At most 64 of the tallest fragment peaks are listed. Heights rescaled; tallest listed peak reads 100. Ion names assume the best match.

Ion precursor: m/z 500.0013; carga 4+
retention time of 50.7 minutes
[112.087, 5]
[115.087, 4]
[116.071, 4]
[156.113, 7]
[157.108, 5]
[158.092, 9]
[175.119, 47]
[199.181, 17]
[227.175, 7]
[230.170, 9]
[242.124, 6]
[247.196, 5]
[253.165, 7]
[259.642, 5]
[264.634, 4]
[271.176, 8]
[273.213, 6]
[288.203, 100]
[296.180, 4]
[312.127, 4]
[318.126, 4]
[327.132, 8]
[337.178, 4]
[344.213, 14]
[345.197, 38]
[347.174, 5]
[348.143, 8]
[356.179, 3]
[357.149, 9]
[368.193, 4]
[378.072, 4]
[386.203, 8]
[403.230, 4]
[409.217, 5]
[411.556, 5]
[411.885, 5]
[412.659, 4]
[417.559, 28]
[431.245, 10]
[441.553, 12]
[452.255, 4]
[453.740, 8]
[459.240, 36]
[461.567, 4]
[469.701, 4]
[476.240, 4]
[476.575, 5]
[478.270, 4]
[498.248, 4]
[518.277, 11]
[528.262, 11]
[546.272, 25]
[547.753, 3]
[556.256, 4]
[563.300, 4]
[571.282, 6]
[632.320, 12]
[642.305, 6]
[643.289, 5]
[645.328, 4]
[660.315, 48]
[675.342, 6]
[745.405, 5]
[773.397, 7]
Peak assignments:
mz,ion
175.119,y1
288.203,y2
403.230,y3
675.342,y6
556.256,y10++
345.197,b1
459.240,b2
546.272,b3
660.315,b4
773.397,b5
157.108,y1-H2O
158.092,y1-NH3
271.176,y2-NH3
386.203,y3-NH3
571.282,y5-NH3
528.262,b3-H2O
642.305,b4-H2O
643.289,b4-NH3
431.245,a2
518.277,a3
632.320,a4
745.405,a5
199.181,int(II-CO)
227.175,int(II)
112.087,immonium R-NH3
230.170,intact tag
Putative peptide: (tmt)-DNSNIILLGDSQGDLR with a calcium ion in place of two protons (+37.947 Da) (unlocalised) (0.90)
Source protein: Cytosolic 5'-nucleotidase 3A (Nt5c3a, Q9D020)
Organism: Mus musculus
Measured neutral mass: 1995.976 Da

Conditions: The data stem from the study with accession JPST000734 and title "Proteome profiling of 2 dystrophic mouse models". Sample species: Mus musculus. Experimental condition: strain: C57BL/6 background; material: tibialis anterior muscle; health: mixed: healthy and Duchenne muscular dystrophy models; multiplexed genotypes: wild type, mdx, mdx52 (3 mice each); fraction: IEF fraction 06. Digestion protease: trypsin. Note that the data were acquired on Q Exactive with HCD fragmentation.